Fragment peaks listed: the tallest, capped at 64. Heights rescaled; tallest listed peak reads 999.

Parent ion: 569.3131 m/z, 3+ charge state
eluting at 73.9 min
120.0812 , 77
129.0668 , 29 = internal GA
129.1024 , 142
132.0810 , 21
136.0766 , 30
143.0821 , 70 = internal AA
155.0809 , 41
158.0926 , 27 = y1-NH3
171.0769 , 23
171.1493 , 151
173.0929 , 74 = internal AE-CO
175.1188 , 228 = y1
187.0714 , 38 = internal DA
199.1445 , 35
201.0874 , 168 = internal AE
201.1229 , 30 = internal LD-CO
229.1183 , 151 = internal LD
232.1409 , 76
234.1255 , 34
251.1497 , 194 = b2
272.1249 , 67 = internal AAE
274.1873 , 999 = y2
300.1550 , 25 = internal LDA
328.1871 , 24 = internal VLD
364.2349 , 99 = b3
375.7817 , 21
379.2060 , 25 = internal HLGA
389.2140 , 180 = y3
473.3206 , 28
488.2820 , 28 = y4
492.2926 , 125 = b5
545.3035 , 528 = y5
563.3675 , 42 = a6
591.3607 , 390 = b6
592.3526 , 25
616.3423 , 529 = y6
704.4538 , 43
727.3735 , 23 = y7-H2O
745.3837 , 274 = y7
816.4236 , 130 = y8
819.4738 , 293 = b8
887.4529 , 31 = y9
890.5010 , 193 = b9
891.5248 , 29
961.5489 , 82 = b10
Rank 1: LHLGAVLDAAEAGVDVR [99%]
Share of listed intensity explained: 87%
Cleavages seen: 13 of 16
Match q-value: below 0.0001
Observed mass: 1704.917 Da

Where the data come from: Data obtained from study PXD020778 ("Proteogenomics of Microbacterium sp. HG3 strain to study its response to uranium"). The material is from Microbacterium sp. Sample conditions: strain: HG3. The digest was prepared with trypsin. The measurements were made on Q Exactive HF.